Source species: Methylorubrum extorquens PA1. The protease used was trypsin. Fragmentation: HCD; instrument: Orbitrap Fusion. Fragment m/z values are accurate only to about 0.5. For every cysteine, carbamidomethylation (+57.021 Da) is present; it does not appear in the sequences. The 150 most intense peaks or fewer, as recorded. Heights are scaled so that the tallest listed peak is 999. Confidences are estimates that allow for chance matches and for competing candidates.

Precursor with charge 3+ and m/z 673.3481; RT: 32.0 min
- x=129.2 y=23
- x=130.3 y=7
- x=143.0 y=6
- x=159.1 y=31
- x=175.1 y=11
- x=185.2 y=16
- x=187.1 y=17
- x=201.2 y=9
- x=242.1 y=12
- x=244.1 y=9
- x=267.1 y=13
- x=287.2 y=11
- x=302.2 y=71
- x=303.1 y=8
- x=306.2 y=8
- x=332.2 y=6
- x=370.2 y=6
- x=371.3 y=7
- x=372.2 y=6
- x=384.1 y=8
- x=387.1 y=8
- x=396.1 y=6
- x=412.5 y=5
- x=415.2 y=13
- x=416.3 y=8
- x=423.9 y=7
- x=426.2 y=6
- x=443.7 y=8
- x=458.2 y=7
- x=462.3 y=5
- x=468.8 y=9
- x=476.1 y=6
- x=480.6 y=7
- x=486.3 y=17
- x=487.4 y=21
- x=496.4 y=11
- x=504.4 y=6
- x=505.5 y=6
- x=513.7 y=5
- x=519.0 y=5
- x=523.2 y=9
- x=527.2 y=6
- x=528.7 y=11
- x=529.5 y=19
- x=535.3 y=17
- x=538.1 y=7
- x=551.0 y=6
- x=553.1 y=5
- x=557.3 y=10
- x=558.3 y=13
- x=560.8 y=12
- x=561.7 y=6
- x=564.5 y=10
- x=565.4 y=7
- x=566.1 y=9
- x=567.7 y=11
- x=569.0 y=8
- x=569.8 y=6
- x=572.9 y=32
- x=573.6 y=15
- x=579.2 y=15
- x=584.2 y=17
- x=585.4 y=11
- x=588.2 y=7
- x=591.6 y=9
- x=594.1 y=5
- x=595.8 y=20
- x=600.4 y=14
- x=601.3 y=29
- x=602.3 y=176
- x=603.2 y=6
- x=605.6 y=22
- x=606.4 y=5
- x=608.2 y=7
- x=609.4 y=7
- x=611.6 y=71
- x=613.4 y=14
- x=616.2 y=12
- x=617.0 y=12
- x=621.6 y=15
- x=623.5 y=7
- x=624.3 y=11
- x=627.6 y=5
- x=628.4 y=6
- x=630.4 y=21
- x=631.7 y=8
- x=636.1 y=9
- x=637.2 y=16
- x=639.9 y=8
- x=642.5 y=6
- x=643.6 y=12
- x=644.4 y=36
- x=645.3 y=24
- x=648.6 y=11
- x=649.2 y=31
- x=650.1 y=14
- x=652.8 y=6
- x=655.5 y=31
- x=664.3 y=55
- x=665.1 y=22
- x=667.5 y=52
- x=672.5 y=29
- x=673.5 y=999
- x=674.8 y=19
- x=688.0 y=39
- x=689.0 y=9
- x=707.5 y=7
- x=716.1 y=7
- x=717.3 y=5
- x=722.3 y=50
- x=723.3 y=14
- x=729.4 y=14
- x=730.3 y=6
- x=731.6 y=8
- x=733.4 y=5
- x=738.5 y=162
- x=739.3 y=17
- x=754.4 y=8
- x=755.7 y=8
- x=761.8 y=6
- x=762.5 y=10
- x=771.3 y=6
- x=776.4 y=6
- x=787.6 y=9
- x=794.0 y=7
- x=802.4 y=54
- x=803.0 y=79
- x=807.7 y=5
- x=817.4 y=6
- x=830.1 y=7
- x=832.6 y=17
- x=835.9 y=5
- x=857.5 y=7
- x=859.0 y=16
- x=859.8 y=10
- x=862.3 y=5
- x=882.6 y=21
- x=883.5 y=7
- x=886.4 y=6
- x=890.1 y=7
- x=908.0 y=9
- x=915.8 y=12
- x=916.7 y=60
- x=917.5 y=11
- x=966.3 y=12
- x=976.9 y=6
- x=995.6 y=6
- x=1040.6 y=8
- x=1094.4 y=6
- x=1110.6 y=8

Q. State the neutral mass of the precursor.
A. The neutral mass is 2017.022 Da, from (m/z − 1.00728) × 3.

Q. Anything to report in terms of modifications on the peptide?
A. None to report.

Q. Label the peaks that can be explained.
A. 175.1: y_1 | 722.3: y_6 | 688.0: y_12^2+ | 738.5: y_13^2+ | 802.4: y_14^2+ | 859.0: y_15^2+ | 916.7: y_16^2+ | 611.6: y_16^3+ | 187.1: b_2 | 302.2: b_3 | 644.4: b_6 | 649.2: b_12^2+ | 729.4: y_13-H2O^2+ | 159.1: a_2 | 667.5: precursor-H2O^3+ | 723.3: y_6 13C

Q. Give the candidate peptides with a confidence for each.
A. {"SVDLKTGQPVRDPEYGTR": "99%"}

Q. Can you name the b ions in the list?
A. b2, b3, b6 and b12.

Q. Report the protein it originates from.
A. Methanol dehydrogenase, alpha subunit (mxaF, A0A1P8QPB7), residues 387 to 404; it is shared, with other genes numbering 1.

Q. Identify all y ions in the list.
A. y1, y6, y12, y13, y14, y15 and y16.

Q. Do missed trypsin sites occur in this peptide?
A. Missed cleavages: 2; C-terminal to K5 and R11.